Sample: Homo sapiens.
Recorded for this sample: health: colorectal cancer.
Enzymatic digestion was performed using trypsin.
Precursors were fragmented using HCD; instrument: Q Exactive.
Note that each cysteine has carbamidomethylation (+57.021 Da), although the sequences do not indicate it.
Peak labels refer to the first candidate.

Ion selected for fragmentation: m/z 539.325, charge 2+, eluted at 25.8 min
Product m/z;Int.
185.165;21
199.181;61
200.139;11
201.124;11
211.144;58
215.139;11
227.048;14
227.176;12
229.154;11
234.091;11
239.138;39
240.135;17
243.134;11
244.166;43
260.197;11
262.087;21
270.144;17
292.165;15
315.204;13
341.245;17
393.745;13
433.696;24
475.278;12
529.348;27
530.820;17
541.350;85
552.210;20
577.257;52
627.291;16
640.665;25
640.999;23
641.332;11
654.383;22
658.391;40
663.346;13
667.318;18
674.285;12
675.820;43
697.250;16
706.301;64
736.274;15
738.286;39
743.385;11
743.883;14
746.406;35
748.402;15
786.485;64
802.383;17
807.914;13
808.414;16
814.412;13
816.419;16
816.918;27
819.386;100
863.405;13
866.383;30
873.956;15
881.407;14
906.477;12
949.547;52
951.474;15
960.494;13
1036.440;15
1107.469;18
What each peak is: 292.17 b2, 393.75 y7^2, 475.28 y8^2, 529.35 y5, 658.39 y6, 786.49 y7, 949.55 y8
Best hit: KYKEALLGR
Chance of being right: 0.98
Other possibilities: none in contention
Modifications: none
Intensity explained: 14%
Bonds covered: 4 of 8
Organism: Homo sapiens
Order taken from the database: A5-R9